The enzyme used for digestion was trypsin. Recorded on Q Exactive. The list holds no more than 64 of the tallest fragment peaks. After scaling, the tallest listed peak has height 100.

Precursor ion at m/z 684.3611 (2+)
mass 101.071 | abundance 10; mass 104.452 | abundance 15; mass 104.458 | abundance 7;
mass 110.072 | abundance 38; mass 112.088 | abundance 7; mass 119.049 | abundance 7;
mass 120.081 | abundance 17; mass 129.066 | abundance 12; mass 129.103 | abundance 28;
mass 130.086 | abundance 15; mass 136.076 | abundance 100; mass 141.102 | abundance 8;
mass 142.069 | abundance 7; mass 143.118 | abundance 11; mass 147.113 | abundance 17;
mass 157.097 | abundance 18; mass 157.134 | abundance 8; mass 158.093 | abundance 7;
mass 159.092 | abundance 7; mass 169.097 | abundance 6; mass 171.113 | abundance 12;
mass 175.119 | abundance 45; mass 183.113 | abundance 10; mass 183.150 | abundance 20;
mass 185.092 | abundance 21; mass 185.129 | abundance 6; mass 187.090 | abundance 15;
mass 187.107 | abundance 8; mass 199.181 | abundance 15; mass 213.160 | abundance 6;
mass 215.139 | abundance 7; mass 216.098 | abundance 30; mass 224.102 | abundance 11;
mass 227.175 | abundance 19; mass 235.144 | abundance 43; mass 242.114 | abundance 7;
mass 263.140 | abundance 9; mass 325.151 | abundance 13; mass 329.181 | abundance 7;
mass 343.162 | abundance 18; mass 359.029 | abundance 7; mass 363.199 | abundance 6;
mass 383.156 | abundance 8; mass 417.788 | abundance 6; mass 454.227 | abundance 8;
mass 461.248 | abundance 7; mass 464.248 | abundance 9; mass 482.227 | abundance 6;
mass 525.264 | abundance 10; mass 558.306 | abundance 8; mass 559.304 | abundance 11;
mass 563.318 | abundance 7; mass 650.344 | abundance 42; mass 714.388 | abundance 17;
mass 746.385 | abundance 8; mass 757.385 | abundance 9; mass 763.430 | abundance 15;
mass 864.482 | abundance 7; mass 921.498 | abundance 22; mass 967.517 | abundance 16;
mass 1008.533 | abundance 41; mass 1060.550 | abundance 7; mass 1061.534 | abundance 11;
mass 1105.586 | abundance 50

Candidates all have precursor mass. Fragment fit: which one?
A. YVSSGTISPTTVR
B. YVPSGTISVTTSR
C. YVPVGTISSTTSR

B.

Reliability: 99%
Annotation:
112.088  immonium R-NH3
136.076  immonium Y
157.097  internal PS-CO
158.093  y1-NH3
169.097  internal SV-H2O
175.119  y1
185.092  internal PS
187.107  internal SV
215.139  internal TI
224.102  internal PSG-H2O
235.144  a2
242.114  internal PSG
263.140  b2
343.162  internal PSGT
363.199  y3
461.248  y9(2+)
464.248  y4
563.318  y5
650.344  y6
763.430  y7
864.482  y8
921.498  y9
1008.533  y10
1105.586  y11